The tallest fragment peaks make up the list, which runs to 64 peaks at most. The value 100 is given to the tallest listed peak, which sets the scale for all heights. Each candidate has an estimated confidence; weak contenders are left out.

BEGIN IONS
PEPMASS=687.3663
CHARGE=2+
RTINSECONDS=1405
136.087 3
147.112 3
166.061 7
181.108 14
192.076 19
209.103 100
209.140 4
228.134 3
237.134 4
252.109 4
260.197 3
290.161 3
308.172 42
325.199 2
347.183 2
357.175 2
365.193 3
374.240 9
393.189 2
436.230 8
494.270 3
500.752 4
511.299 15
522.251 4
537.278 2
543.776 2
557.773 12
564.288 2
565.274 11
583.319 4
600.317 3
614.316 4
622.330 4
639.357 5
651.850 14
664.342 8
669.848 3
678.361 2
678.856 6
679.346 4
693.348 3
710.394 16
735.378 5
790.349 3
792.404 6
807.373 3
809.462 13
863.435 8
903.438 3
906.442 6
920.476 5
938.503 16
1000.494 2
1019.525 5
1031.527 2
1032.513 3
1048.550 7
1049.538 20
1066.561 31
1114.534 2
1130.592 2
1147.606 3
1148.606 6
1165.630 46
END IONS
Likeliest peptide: AHVQEVAQHNLK
Reliability: high, 99%
Modified residues: none; Elemental formula: C59H96N20O18; Calculated monoisotopic mass: 1372.7211 Da; Precursor mass error: -2.3 ppm; Matched intensity: 83%; Bond coverage: 11 of 11; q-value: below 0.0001; From protein: Kinectin (KTN1, Q86UP2); Residues: 909-920; Organism: Homo sapiens
Explained peaks:
b2 209.103
y10 1165.630
b3 308.172
y9 1066.561
y9-NH3 1049.538
y8 938.503
y6 710.394
y4 511.299
a2 181.108
y11^2+ 651.850
y7 809.462
b10^2+ 557.773
b5 565.274
y3 374.240
b6 664.342
b8 863.435
b4 436.230
y9-H2O 1048.550
y10-NH3 1148.606
p-NH3^2+ 678.856
y5 639.357
b7 735.378
internal HV 237.134
internal HV-CO 209.140
b11^2+ 614.316
b9^2+ 500.752
y10^2+ 583.319
internal HN 252.109
y5-NH3 622.330
b3-H2O 290.161
y2 260.197
internal VQ 228.134
internal HVQ 365.193
y1 147.112
y4-NH3 494.270
b9 1000.494
p-H2O^2+ 678.361
a5 537.278
internal VQE 357.175
b10 1114.534

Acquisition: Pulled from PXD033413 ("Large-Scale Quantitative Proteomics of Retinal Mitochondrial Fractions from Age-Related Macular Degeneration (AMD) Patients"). Sampled organism(s): Homo sapiens. The proteins underwent trypsin digestion. The measurements were made on Orbitrap Fusion Lumos.